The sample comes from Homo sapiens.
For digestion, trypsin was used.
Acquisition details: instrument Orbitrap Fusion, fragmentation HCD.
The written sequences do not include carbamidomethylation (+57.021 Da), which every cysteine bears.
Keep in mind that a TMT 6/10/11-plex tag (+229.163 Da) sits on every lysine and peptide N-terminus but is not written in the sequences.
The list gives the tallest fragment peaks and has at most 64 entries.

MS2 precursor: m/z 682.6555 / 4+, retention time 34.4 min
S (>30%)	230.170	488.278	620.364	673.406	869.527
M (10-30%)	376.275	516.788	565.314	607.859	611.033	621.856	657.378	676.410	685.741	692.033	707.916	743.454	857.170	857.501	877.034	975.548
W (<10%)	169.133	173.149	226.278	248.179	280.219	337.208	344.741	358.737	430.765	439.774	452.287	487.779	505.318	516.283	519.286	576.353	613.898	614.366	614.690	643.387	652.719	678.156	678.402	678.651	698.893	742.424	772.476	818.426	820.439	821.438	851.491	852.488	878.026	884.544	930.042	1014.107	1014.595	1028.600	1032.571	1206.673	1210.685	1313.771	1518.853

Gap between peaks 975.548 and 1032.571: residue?
The observed gap, 57.023, agrees with the residue mass of glycine (G), 57.021.

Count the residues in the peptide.
Its length is 18 residues.

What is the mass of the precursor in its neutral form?
(m/z − 1.00728) × 4 = 2726.593 Da.

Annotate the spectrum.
{"376.275": "y1 +K", "505.318": "y2 +E", "576.353": "y3 +A", "673.406": "y4 +P", "337.208": "y4^2", "772.476": "y5 +V", "869.527": "y6 +P", "613.898": "y7^2 +K", "743.454": "y10^2 +ATS", "877.034": "y13^2 +GPL", "358.737": "b2^2 +KE", "430.765": "b4^2 +GS", "975.548": "b5 +D", "488.278": "b5^2", "1032.571": "b6 +G", "516.788": "b6^2", "565.314": "b7^2 +P", "621.856": "b8^2 +L", "657.378": "b9^2 +A", "930.042": "b12^2 +TSK", "620.364": "b12^3", "652.719": "b13^3 +P", "685.741": "b14^3 +V", "698.893": "b10-18^2", "678.156": "prec-18^4", "678.402": "prec-17^4", "230.170": "tag ion", "678.651": "prec-17^4+i"}

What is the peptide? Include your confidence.
KEGSDGPLATSKPVPAEK - 99%

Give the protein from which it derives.
Signal recognition particle receptor subunit alpha (SRPRA, P08240), residues 174 to 191.

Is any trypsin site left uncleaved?
1 altogether: after K1.